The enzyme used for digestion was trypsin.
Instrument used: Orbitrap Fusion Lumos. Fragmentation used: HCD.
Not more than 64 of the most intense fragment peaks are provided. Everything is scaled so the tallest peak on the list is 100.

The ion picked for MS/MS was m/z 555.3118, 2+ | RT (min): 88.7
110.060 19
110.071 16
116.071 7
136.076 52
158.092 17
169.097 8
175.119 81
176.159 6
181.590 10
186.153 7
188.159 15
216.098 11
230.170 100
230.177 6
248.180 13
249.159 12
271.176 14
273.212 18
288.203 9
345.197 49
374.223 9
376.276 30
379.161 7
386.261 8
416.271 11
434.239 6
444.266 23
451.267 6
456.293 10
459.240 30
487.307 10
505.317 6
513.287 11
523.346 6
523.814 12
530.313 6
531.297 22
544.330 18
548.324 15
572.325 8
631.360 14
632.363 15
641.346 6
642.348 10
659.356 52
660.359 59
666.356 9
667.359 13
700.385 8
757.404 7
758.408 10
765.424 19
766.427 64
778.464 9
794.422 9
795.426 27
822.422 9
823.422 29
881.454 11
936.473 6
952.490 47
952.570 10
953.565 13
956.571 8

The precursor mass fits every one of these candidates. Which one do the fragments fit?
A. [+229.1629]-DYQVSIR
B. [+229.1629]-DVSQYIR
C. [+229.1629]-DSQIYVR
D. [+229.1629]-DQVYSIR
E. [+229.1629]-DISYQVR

Selected: B, [+229.1629]-DVSQYIR. For the b and y ions, the match counts are 5 for A, 10 for B, 3 for C, 6 for D and 3 for E.

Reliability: 0.99
What each peak is: cleaved tag = 230.170; y1 = 175.119; imm(Y) = 136.076; b4 = 659.356; b1 = 345.197; b2 = 444.266; b3 = 531.297; y6 = 765.424; y1-NH3 = 158.092; y2-NH3 = 271.176; a4 = 631.360; a2 = 416.271; b3-H2O = 513.287; y2 = 288.203; b5 = 822.422; a5 = 794.422; y5 = 666.356; int(SQY) = 379.161; y3 = 451.267; y3-NH3 = 434.239; b4-H2O = 641.346